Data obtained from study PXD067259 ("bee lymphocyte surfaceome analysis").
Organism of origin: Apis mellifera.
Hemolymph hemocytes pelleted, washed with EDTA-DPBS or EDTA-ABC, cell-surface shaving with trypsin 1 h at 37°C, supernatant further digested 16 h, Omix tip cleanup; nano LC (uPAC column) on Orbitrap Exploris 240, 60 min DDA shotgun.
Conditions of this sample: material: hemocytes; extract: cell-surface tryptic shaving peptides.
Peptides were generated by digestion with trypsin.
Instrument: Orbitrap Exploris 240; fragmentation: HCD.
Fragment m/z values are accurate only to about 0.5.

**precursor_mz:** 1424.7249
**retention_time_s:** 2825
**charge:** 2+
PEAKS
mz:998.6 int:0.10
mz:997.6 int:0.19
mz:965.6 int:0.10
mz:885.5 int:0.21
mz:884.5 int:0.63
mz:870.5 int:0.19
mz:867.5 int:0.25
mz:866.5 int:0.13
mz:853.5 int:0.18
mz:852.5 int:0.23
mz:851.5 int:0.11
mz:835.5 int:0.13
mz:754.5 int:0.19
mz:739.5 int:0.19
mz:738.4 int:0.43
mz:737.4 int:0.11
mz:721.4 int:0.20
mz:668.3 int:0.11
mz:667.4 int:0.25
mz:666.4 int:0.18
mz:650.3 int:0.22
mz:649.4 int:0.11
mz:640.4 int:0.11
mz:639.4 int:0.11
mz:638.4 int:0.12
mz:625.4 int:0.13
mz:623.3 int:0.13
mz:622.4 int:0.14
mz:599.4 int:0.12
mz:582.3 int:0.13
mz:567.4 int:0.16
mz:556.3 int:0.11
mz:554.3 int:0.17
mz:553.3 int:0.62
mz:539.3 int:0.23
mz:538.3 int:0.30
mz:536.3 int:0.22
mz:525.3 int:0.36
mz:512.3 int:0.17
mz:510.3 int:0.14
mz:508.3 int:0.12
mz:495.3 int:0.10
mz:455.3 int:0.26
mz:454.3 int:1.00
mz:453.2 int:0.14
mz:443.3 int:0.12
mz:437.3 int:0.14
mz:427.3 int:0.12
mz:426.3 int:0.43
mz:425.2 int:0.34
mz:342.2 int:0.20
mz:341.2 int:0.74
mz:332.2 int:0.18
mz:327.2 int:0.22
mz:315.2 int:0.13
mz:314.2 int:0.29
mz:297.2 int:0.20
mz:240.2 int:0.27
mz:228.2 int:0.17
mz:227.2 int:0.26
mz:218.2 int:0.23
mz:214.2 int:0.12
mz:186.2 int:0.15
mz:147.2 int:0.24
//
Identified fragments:
y1 +Q	147.2
y2 +A	218.2
y3 +N	332.2
y8	884.5
y9 +L	997.6
b4	443.3
b5 +I	556.3
b8 +SQV	870.5
y3-H2O	314.2
y6-H2O	640.4
y8-H2O	866.5
y8-NH3	867.5
b2-H2O	240.2
b3-H2O	297.2
b4-H2O	425.2
b4-NH3	426.3
b5-H2O	538.3
b6-H2O	625.4
b7-NH3	754.5
b8-H2O	852.5
b4-NH3+i	427.3
y8+i	885.5
y9+i	998.6
Proposed sequence: EQGQISQVGGGIQQNVEVLPENLVNAQ [90%]
Precursor error: -0.4 ppm | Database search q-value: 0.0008 | Source protein: Hexamerin 110 (Hex110, A0A7M6UMR7) | Protein's organism: Apis mellifera | Termini: one end was not made by the enzyme | Order taken from the database: E1-Q4, S6-V8, G9-V18, P20-V24